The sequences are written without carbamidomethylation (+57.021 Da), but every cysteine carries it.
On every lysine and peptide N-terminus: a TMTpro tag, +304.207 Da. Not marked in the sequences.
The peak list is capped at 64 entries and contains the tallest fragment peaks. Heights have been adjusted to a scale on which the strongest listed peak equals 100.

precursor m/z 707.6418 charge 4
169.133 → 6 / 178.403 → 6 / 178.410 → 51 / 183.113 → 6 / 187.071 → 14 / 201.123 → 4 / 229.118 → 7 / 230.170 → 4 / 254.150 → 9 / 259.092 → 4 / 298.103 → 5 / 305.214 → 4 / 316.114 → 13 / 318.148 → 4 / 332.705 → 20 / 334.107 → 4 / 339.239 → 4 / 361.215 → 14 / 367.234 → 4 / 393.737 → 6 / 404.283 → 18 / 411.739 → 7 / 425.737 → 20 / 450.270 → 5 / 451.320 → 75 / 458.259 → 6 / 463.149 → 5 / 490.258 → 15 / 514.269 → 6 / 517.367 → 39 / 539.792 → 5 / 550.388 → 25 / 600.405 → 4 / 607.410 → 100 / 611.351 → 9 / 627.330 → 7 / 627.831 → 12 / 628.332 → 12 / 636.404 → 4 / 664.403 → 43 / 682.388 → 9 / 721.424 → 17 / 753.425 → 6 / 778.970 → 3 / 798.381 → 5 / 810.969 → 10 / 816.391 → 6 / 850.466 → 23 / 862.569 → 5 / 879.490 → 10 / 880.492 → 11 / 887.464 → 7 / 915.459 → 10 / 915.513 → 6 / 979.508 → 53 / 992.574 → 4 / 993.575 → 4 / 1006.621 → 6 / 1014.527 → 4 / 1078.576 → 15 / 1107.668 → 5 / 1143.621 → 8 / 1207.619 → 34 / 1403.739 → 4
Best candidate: VIM[Oxidation]GEEVEPVGLM[Oxidation]TGSGVVGVK 99%
Monoisotopic mass: 2826.5368 Da
Matched intensity: 67%
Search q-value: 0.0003
Neutral mass: 2826.538 Da
Peak assignments:
187.071  internal GE
201.123  internal EV-CO
229.118  internal EV
254.150  internal PVG
259.092  internal EE
298.103  internal GEE-H2O
305.214  cleaved tag
316.114  internal GEE
318.148  internal IM[Oxidation]G
334.107  internal M[Oxidation]GE
367.234  internal PVGL
404.283  b1
451.320  y1
463.149  internal M[Oxidation]GEE
514.269  internal PVGLM[Oxidation]
517.367  b2
550.388  y2
600.405  b3-CH4SO
607.410  y3
636.404  a3
664.403  b3
721.424  b4
778.970  y14-CH4SO 2+
810.969  y14 2+
850.466  b5
862.569  y6
915.513  b6-CH4SO
979.508  b6
1006.621  y8
1078.576  b7
1107.668  y9
1143.621  b8-CH4SO
1207.619  b8
1403.739  b10

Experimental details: Source organism: Homo sapiens. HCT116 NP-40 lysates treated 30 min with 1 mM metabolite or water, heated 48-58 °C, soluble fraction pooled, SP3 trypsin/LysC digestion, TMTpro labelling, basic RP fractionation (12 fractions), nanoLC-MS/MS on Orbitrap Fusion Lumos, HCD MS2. Sample details: strain: HCT116; material: cell lysate; extract: soluble fraction after 48-58 °C heat gradient; multiplexed treatments: water control, O-acetyl-ADP-ribose, ADP-ribose, nicotinamide, NAD, AMP (1 mM each). Protease used: trypsin. The peptide ions were fragmented by HCD; the mass spectrometer was Orbitrap Fusion Lumos.